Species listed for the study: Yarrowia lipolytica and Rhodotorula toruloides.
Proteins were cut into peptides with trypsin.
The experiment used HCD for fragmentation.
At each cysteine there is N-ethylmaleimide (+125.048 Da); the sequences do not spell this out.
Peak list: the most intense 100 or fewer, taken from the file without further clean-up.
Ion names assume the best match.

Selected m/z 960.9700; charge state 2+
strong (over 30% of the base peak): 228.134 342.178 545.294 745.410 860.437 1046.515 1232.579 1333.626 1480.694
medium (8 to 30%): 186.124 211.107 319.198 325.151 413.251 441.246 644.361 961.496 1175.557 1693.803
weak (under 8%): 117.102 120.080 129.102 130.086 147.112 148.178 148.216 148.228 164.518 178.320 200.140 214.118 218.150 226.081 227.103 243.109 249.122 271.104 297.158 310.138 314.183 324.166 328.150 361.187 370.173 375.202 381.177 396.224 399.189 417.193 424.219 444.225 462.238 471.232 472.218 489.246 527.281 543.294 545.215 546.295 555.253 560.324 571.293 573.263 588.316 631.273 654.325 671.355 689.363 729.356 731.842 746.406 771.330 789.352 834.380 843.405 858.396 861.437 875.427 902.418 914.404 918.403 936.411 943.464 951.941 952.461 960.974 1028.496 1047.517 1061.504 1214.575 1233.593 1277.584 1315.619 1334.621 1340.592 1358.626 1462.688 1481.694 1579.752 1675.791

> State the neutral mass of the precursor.
1919.925 Da, found by subtracting 1.00728 from the m/z and multiplying the difference by 2.

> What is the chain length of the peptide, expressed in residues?
Length: 17 residues.

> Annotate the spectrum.
545.29 = y5; 342.18 = b3; 1480.69 = y13; 1333.63 = y12; 1232.58 = y11; 228.13 = b2; 745.41 = y7; 860.44 = y8; 1046.52 = y9; 441.25 = b4; 644.36 = y6; 413.25 = a4; 319.20 = y3; 211.11 = b2-NH3; 1693.80 = y15; 186.12 = internal NV-CO; 1175.56 = y10; 325.15 = b3-NH3; 1579.75 = y14; 1462.69 = y13-H2O; 243.11 = internal QN; 361.19 = internal NVF; 527.28 = y5-H2O; 214.12 = internal NV; 588.32 = b5; 1334.62 = y12 isotope; 489.25 = internal QNVF; 875.43 = b8; 218.15 = y2; 1315.62 = y12-H2O; 328.15 = internal PET; 1481.69 = y13 isotope; 399.19 = internal PETA; 147.11 = y1; 689.36 = b6; 1214.58 = y11-H2O; 1233.59 = y11 isotope; 546.30 = y5 isotope; 129.10 = y1-H2O; 227.10 = internal PE; 858.40 = b8-NH3; 120.08 = imm(F); 571.29 = b5-NH3; 1061.50 = b9; 200.14 = a2; 952.46 = parent-NH3^2+; 1028.50 = y9-H2O; 424.22 = b4-NH3; 1277.58 = b11; 671.36 = b6-H2O; 314.18 = a3; 960.97 = parent^2+; 249.12 = internal FT; 1047.52 = y9 isotope; 1675.79 = y15-H2O; 130.09 = y1-NH3; 729.36 = b7-NH3; 324.17 = b3-H2O; 843.41 = y8-NH3; 1358.63 = b12-H2O; 731.84 = y13-H2O^2+; 462.24 = internal NVFT; 861.44 = y8 isotope; 310.14 = internal PET-H2O

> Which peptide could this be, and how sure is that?
VQNVFTGEWN(deam)TVPETAK (99%)

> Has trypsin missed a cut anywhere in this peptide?
It has none.

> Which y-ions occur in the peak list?
y1, y2, y3, y5, y6, y7, y8, y9, y10, y11, y12, y13, y14 and y15.

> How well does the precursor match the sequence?
m/z (calc) = 960.9705; error = -0.6 ppm.

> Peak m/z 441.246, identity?
The peak at m/z 441.246 is b4: the first 4 residues (VQNV), charge 1+.